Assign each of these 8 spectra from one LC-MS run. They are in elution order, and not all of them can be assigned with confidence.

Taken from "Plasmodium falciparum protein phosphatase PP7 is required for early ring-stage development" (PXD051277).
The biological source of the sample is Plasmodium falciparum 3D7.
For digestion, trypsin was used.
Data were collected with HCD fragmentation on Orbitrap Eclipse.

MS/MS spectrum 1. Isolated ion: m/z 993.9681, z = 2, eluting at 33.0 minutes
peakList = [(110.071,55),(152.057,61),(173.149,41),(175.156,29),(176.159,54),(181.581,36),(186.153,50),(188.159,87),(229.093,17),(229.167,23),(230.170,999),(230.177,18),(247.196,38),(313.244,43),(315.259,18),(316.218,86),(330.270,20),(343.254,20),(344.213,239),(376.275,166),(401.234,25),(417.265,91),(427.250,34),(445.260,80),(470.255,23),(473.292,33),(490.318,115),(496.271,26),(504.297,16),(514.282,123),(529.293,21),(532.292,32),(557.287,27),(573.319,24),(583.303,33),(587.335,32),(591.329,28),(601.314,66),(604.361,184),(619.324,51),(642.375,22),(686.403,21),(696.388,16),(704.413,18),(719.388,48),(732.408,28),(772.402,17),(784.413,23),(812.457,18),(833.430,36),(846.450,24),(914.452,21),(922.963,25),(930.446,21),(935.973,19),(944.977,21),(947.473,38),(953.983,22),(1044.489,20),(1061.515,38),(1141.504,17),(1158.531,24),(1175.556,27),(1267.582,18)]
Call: (tmt)-NTSS(ph)LNNNNDNNK(tmt) (high, 90%) / (tmt)-NTS(ph)SLNNNNDNNK(tmt) (very low, 5%)
Molecular formula: C70[13C]8H130N23[15N]2O33P | Source protein: Basal complex transmembrane protein 2 (PF3D7_0704100, C0H4K4) | Residues: 659-671 | Stretches of unproven order: S4-L5
Assignments for the leading candidate: [(230.170, "tag ion"), (344.213, "b1"), (604.361, "y3"), (376.275, "y1"), (514.282, "b3-H2O"), (490.318, "y2"), (417.265, "a2"), (316.218, "a1"), (445.260, "b2"), (601.314, "b4-H3PO4"), (719.388, "y4"), (947.473, "y6"), (1061.515, "y7"), (833.430, "y5"), (427.250, "b2-H2O"), (473.292, "y2-NH3"), (587.335, "y3-NH3"), (532.292, "b3"), (1175.556, "y8"), (1158.531, "y8-NH3"), (944.977, "p-H3PO4 2+"), (930.446, "y6-NH3"), (1044.489, "y7-NH3"), (229.093, "internal-NN"), (504.297, "a3")]

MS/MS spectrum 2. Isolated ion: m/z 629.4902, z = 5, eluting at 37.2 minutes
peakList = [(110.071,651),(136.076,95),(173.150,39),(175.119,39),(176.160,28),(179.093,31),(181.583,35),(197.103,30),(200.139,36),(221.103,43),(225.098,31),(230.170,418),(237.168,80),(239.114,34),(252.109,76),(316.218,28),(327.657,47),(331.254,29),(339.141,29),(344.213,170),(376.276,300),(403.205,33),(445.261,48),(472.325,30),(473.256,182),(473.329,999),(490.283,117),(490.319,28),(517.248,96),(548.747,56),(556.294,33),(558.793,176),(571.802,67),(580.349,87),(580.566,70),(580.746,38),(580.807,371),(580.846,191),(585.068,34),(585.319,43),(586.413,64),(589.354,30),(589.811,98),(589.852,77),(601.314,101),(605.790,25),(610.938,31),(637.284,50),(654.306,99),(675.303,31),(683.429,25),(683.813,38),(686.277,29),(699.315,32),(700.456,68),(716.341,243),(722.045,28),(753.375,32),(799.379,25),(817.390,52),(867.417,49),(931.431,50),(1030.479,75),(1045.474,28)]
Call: (tmt)-NEQDTNNTHT(ph)PNHDEYSHNLPK(tmt) (moderate, 65%) / (tmt)-NEQDTNNT(ph)HTPNHDEYSHNLPK(tmt) (very low, 20%) / (tmt)-NEQDTNNTHTPNHDEYS(ph)HNLPK(tmt) (very low, 5%)
Source protein: Parasite-infected erythrocyte surface protein (PF3D7_0501200, Q8I488) | Residues: 70-91
Assignments for the leading candidate: [(473.329, "y2"), (110.071, "H immonium"), (230.170, "tag ion"), (376.276, "y1"), (716.341, "b4"), (473.256, "b2"), (344.213, "b1"), (601.314, "b3"), (136.076, "Y immonium"), (237.168, "y2 2+"), (252.109, "internal-NH"), (700.456, "y4"), (586.413, "y3"), (817.390, "b5"), (931.431, "b6"), (445.261, "a2"), (221.103, "internal-TH-H2O"), (683.813, "b10-H3PO4 2+"), (239.114, "internal-TH"), (699.315, "b4-NH3"), (225.098, "internal-SH"), (197.103, "internal-SH-CO"), (339.141, "internal-SHN"), (686.277, "b15 3+"), (1045.474, "b7"), (316.218, "a1"), (799.379, "b5-H2O"), (683.429, "y4-NH3")]

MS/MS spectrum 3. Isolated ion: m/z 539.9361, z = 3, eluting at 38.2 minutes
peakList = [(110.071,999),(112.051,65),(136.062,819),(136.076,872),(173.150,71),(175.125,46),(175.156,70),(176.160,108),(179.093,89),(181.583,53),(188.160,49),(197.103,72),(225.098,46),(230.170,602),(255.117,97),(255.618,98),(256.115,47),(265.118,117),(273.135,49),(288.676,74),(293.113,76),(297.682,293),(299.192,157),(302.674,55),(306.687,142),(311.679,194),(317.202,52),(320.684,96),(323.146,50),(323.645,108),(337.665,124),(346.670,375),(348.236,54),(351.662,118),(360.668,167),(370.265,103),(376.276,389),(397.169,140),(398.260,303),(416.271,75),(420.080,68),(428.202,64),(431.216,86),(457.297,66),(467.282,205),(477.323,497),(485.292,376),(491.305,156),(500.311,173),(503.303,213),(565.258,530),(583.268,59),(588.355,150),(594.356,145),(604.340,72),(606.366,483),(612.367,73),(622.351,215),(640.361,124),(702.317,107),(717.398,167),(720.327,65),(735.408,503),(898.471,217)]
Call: (tmt)-S(ph)VSHYEETK(tmt) (high, 95%) / (tmt)-SVS(ph)HYEETK(tmt) (very low, 5%)
Molecular formula: C62[13C]8H111N14[15N]2O25P | Source protein: Uncharacterized protein (PF3D7_0212500, O96205) | Residues: 3628-3636 | Stretches of unproven order: V2-S3
Assignments for the leading candidate: [(110.071, "H immonium"), (136.076, "Y immonium"), (230.170, "tag ion"), (565.258, "b3-H2O"), (735.408, "y4"), (477.323, "y2"), (606.366, "y3"), (376.276, "y1"), (485.292, "b3-H3PO4"), (398.260, "b2-H3PO4"), (898.471, "y5"), (622.351, "b4-H3PO4"), (311.679, "b4-H3PO4 2+"), (360.668, "b4 2+"), (717.398, "y4-H2O"), (588.355, "y3-H2O"), (397.169, "b1"), (351.662, "b4-H2O 2+"), (265.118, "internal-YE-CO"), (702.317, "b4-H2O"), (293.113, "internal-YE"), (197.103, "internal-SH-CO"), (720.327, "b4"), (583.268, "b3"), (225.098, "internal-SH")]

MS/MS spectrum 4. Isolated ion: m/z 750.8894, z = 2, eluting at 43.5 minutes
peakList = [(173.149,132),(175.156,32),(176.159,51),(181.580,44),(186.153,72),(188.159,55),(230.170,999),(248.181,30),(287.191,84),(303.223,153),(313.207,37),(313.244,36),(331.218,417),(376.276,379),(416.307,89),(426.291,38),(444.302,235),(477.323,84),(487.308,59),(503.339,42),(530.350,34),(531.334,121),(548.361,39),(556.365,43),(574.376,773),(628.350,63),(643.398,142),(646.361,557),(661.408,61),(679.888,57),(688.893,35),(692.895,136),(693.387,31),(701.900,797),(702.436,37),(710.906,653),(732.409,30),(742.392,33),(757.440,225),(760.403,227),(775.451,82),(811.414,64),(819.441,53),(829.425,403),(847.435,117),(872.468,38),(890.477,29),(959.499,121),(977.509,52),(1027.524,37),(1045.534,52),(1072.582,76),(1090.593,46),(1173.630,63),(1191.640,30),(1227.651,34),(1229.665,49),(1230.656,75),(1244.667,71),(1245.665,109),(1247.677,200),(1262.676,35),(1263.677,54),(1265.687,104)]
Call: (tmt)-TLSDNS(ph)PTK(tmt) (very high, 99%)
Molecular formula: C55[13C]8H108N13[15N]2O24P | Source protein: Uncharacterized protein (PF3D7_1435600, Q8ILA8) | Residues: 1730-1738 | Stretches of unproven order: none
Assignments: [(230.170, "tag ion"), (701.900, "p-H3PO4 2+"), (574.376, "y3"), (646.361, "b4"), (331.218, "b1"), (829.425, "b6-H3PO4"), (376.276, "y1"), (444.302, "b2"), (760.403, "b5"), (757.440, "y5-H3PO4"), (303.223, "a1"), (643.398, "y4-H3PO4"), (959.499, "y7-H3PO4"), (531.334, "b3"), (416.307, "a2"), (477.323, "y2"), (1072.582, "y8-H3PO4"), (628.350, "b4-H2O"), (556.365, "y3-H2O"), (503.339, "a3"), (426.291, "b2-H2O"), (872.468, "y6-H3PO4"), (1027.524, "b8-H3PO4"), (742.392, "b5-H2O"), (732.409, "a5")]

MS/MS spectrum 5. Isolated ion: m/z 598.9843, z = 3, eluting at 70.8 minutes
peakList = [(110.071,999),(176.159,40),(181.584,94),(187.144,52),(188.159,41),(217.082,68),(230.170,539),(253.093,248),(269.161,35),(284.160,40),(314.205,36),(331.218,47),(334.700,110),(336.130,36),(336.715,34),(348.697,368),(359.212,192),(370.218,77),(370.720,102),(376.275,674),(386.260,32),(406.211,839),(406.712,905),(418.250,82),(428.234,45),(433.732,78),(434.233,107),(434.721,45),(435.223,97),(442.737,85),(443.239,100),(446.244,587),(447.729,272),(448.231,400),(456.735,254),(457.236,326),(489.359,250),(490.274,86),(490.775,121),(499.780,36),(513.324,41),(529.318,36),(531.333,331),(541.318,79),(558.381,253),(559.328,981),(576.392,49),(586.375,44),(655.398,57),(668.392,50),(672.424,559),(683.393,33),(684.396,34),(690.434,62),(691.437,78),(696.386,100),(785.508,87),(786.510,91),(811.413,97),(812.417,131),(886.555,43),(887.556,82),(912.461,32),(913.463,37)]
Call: (tmt)-ESIHDTINS(ph)LK(tmt) (very high, 98%)
Molecular formula: C69[13C]8H130N17[15N]2O27P | Source protein: Uncharacterized protein (PF3D7_0807600, C0H4S8) | Residues: 282-292 | Stretches of unproven order: I7-S9
Assignments: [(110.071, "H immonium"), (559.328, "b3"), (406.211, "b5 2+"), (376.275, "y1"), (446.244, "b2"), (672.424, "y4-H3PO4"), (230.170, "tag ion"), (348.697, "b4 2+"), (531.333, "a3"), (447.729, "b6-H2O 2+"), (456.735, "b6 2+"), (558.381, "y3-H3PO4"), (489.359, "y2"), (253.093, "internal-HD"), (359.212, "b1"), (696.386, "b4"), (811.413, "b5"), (785.508, "y5-H3PO4"), (418.250, "a2"), (541.318, "b3-H2O"), (433.732, "y5-NH3 2+"), (217.082, "internal-DT"), (668.392, "a4"), (331.218, "a1"), (428.234, "b2-H2O"), (886.555, "y6-H3PO4"), (913.463, "b6 isotope"), (336.715, "y4-H3PO4 2+"), (912.461, "b6")]

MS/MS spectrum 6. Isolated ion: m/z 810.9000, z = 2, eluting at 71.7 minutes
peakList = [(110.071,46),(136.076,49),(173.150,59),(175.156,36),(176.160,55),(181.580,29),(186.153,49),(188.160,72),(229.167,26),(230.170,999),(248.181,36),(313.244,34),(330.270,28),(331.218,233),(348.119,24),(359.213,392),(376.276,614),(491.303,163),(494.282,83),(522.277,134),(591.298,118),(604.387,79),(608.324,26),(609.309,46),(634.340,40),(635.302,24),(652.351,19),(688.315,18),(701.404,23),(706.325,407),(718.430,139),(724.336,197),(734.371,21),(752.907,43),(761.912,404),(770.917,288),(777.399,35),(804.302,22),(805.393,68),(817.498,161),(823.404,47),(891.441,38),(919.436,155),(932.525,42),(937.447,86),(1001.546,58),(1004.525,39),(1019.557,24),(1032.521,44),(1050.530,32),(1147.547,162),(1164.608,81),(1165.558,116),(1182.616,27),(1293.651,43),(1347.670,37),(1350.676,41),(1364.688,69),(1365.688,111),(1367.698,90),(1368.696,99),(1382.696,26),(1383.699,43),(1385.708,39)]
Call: (tmt)-EYS(ph)DVNIDK(tmt) (very high, 99%)
Molecular formula: C62[13C]8H112N13[15N]2O26P | Source protein: Uncharacterized protein (PF3D7_1021700, Q8IJI6) | Residues: 5474-5482 | Stretches of unproven order: none
Assignments: [(230.170, "tag ion"), (376.276, "y1"), (706.325, "b4-H3PO4"), (761.912, "p-H3PO4 2+"), (359.213, "b1"), (331.218, "a1"), (491.303, "y2"), (1147.547, "b8-H3PO4"), (817.498, "y5"), (919.436, "b6-H3PO4"), (718.430, "y4"), (522.277, "b2"), (591.298, "b3-H3PO4"), (494.282, "a2"), (1164.608, "y8-H3PO4"), (604.387, "y3"), (805.393, "b5-H3PO4"), (1001.546, "y7-H3PO4"), (136.076, "Y immonium"), (1032.521, "b7-H3PO4"), (932.525, "y6"), (701.404, "y4-NH3"), (804.302, "b4")]

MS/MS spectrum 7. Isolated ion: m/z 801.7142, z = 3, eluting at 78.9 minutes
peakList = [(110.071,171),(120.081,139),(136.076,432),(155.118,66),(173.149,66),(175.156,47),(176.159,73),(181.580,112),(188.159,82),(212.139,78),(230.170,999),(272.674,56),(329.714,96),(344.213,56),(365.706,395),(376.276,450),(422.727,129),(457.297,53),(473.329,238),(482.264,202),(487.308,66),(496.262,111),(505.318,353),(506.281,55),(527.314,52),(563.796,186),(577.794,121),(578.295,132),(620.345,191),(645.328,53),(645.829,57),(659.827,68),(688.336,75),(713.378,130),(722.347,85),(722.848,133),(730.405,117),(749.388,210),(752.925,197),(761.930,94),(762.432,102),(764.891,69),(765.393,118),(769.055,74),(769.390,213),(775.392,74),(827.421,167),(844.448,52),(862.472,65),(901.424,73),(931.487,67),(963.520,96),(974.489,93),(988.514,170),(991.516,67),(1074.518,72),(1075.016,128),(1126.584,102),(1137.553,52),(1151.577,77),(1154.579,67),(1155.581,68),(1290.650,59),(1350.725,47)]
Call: (tmt)-ASRADNFYYGS(ph)IEDEK(tmt) (very high, 99%)
Molecular formula: C97[13C]8H158N23[15N]2O37P | Source protein: CWC16 domain-containing protein, putative (PF3D7_1232400, Q8I598) | Residues: 6-21 | Stretches of unproven order: A1-R3, A4-D5, Y9-S11
Assignments: [(230.170, "tag ion"), (376.276, "y1"), (136.076, "Y immonium"), (365.706, "b5 2+"), (505.318, "y2"), (749.388, "y4"), (620.345, "y3"), (988.514, "y7-H3PO4"), (827.421, "b6-NH3"), (120.081, "F immonium"), (722.848, "b11-H3PO4 2+ isotope"), (578.295, "b8 2+ isotope"), (713.378, "b5-NH3"), (422.727, "b6 2+"), (577.794, "b8 2+"), (730.405, "b5"), (496.262, "b7 2+"), (1126.584, "a8"), (963.520, "a7"), (974.489, "b7-NH3"), (722.347, "b11-H3PO4 2+"), (1151.577, "y8-H3PO4"), (769.055, "p-H3PO4 3+"), (1155.581, "b8 isotope"), (1154.579, "b8"), (991.516, "b7"), (931.487, "y6-H3PO4"), (487.308, "y2-H2O"), (862.472, "y5"), (272.674, "b3 2+"), (527.314, "b3-NH3"), (844.448, "b6"), (1137.553, "b8-NH3")]

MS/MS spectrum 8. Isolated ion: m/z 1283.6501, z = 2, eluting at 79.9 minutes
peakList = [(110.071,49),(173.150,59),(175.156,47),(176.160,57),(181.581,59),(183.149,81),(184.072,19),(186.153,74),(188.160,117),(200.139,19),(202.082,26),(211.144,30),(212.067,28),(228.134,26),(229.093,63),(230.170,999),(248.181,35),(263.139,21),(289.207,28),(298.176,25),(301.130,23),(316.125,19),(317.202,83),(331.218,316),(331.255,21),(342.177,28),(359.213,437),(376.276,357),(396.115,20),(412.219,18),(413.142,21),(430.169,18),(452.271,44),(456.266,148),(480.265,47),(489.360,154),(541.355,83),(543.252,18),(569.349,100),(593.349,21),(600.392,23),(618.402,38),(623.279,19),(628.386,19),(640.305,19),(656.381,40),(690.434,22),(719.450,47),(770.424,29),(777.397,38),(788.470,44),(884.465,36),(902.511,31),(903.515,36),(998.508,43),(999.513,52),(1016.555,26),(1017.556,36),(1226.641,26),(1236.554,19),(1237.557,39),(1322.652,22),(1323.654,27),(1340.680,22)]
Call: (tmt)-EPISNNNLNNINNS(ph)TEIK(tmt) (very high, 98%)
Molecular formula: C99[13C]8H179N28[15N]2O40P | Source protein: Flap endonuclease 1 (FEN1, Q7K734) | Residues: 628-645 | Stretches of unproven order: L8-S14
Assignments: [(230.170, "tag ion"), (359.213, "b1"), (376.276, "y1"), (331.218, "a1"), (489.360, "y2"), (456.266, "b2"), (569.349, "b3"), (541.355, "a3"), (183.149, "internal-PI-CO"), (229.093, "internal-NN"), (999.513, "b7 isotope"), (719.450, "y4"), (788.470, "y5-H3PO4"), (998.508, "b7"), (656.381, "b4"), (618.402, "y3"), (884.465, "b6"), (902.511, "y6-H3PO4"), (211.144, "internal-PI"), (770.424, "b5"), (342.177, "internal-NNL"), (1323.654, "y9-H2O"), (228.134, "internal-NL"), (202.082, "internal-SN"), (1016.555, "y7-H3PO4"), (298.176, "internal-PIS"), (600.392, "y3-H2O"), (1322.652, "b10-NH3"), (628.386, "a4"), (184.072, "internal-SN-H2O"), (200.139, "internal-NL-CO"), (640.305, "internal-PISNNN"), (316.125, "internal-SNN"), (412.219, "internal-PISN"), (430.169, "internal-SNNN")]